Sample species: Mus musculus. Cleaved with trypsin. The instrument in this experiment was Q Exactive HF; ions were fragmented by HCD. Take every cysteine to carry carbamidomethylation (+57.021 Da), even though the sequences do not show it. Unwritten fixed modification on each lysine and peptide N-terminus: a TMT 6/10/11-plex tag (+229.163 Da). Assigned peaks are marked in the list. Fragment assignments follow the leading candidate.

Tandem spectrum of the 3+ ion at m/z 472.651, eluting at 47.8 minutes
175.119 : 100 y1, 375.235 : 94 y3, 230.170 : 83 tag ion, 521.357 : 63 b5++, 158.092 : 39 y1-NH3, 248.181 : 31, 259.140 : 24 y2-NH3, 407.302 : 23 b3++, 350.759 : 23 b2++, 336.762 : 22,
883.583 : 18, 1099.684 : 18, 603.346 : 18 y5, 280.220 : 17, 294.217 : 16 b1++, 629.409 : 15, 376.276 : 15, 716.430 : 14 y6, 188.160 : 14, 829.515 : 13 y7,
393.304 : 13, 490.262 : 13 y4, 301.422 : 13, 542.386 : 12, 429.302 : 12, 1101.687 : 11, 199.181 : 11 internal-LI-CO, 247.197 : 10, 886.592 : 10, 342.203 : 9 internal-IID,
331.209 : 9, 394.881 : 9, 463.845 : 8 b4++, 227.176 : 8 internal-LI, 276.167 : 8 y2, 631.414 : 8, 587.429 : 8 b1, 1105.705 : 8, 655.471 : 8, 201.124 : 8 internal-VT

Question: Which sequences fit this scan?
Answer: KLIIDVTR 99%